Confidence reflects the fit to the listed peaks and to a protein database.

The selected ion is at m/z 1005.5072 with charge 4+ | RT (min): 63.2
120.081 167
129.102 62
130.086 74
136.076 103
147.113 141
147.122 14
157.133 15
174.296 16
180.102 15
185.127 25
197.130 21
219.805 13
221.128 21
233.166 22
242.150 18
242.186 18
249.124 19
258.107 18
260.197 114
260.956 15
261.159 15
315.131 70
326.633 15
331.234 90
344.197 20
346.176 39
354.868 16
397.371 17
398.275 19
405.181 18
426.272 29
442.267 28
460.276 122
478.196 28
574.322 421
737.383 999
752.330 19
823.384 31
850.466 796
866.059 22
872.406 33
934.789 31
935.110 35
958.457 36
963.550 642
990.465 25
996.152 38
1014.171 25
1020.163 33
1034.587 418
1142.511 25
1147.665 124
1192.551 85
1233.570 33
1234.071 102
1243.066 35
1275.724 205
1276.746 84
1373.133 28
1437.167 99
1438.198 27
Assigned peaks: 147.113 = y1 +K; 260.197 = y2 +L; 331.234 = y3 +A; 460.276 = y4 +E; 574.322 = y5 +N; 737.383 = y6 +Y; 850.466 = y7 +I; 963.550 = y8 +L; 1034.587 = y9 +A; 1147.665 = y10 +L; 1275.724 = y12 +GA; 1142.511 = b18²⁺; 129.102 = y1-H2O; 130.086 = y1-NH3; 242.186 = y2-H2O; 442.267 = y4-H2O; 197.130 = b2-CH4SO; 1233.570 = b20-H2O²⁺; 157.133 = int. AL-CO; 185.127 = int. AL; 221.128 = int. TF-CO; 233.166 = int. FL-CO; 242.150 = int. LGA; 249.124 = int. TF; 258.107 = int. QE; 261.159 = int. FL; 315.131 = int. NEA; 478.196 = int. YNEA; 120.081 = imm. F; 136.076 = imm. Y
Peptide call: LM(ox)EDLDRNKDQEVNFQEYVTFLGALALIYNEALK (strong)
Monoisotopic mass: 4018.0034 Da
Precursor mass error: -0.9 ppm
Explained intensity: 82%
Bond coverage: 12 of 33
Protein match: Protein S100-A6 (S100A6, P06703)
Location: 56-89
Taxon: Homo sapiens

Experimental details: The sample was sourced from Homo sapiens. The proteins had been digested by trypsin. Fragmentation mode: HCD.